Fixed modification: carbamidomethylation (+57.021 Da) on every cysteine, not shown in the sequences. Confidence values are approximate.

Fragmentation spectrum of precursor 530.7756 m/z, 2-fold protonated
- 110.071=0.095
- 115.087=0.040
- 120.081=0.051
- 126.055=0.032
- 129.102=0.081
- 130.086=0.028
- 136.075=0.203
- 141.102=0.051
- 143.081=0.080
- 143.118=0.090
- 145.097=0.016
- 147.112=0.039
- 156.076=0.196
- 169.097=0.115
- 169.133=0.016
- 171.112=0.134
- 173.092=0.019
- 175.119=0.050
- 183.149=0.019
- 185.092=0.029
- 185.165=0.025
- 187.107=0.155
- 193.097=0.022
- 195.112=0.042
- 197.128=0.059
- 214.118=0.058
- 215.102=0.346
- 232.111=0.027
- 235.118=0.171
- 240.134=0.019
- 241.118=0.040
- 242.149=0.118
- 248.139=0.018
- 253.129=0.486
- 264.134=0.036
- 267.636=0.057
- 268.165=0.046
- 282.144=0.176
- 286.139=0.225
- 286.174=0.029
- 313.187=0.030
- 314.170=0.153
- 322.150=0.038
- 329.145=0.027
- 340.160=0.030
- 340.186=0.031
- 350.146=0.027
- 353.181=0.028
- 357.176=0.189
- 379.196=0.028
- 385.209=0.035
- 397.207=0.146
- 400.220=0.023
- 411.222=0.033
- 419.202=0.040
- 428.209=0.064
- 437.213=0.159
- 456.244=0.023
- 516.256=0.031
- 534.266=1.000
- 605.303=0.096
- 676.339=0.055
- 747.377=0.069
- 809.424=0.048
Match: VDVAAAPPSPH
How sure: near certain, 99%
Molecular formula: C47H73N13O15; Calculated monoisotopic mass: 1059.5349 Da; Bonds covered: 9 of 10; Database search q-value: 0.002; Termini: one end was not made by the enzyme
Peak annotations:
- 110.071=0.095 immonium H
- 115.087=0.040 internal AA-CO
- 120.081=0.051 unknown
- 126.055=0.032 unknown
- 129.102=0.081 unknown
- 130.086=0.028 unknown
- 136.075=0.203 unknown
- 141.102=0.051 internal AP-CO
- 143.081=0.080 internal AA
- 143.118=0.090 internal VA-CO
- 145.097=0.016 unknown
- 147.112=0.039 unknown
- 156.076=0.196 y1
- 169.097=0.115 internal AP
- 169.133=0.016 unknown
- 171.112=0.134 internal VA
- 173.092=0.019 unknown
- 175.119=0.050 unknown
- 183.149=0.019 unknown
- 185.092=0.029 internal PS
- 185.165=0.025 unknown
- 187.107=0.155 a2
- 193.097=0.022 unknown
- 195.112=0.042 internal PP
- 197.128=0.059 unknown
- 214.118=0.058 internal AAA
- 215.102=0.346 b2
- 232.111=0.027 unknown
- 235.118=0.171 y2-H2O
- 240.134=0.019 internal AAP
- 241.118=0.040 unknown
- 242.149=0.118 internal VAA
- 248.139=0.018 unknown
- 253.129=0.486 y2
- 264.134=0.036 internal PPS-H2O
- 267.636=0.057 y5^2
- 268.165=0.046 unknown
- 282.144=0.176 internal PPS
- 286.139=0.225 internal DVA
- 286.174=0.029 a3
- 313.187=0.030 internal VAAA
- 314.170=0.153 b3
- 322.150=0.038 y3-H2O
- 329.145=0.027 unknown
- 340.160=0.030 y3
- 340.186=0.031 unknown
- 350.146=0.027 unknown
- 353.181=0.028 internal APPS
- 357.176=0.189 internal DVAA
- 379.196=0.028 internal PPSP
- 385.209=0.035 b4
- 397.207=0.146 unknown
- 400.220=0.023 unknown
- 411.222=0.033 unknown
- 419.202=0.040 y4-H2O
- 428.209=0.064 unknown
- 437.213=0.159 y4
- 456.244=0.023 b5
- 516.256=0.031 y5-H2O
- 534.266=1.000 y5
- 605.303=0.096 y6
- 676.339=0.055 y7
- 747.377=0.069 y8
- 809.424=0.048 unknown

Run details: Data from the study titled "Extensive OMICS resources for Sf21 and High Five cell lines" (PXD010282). Species listed for the study: Spodoptera frugiperda and Trichoplusia ni. Recorded for this sample: strain: Sf21; material: cells; extract: tryptic peptides, high pH reversed-phase prefractionated; method: MaxQuant Andromeda peak list, HCD FTMS. The digesting enzyme was trypsin. Multiply charged fragments may be listed at their singly charged m/z, since the data were charge-deconvoluted.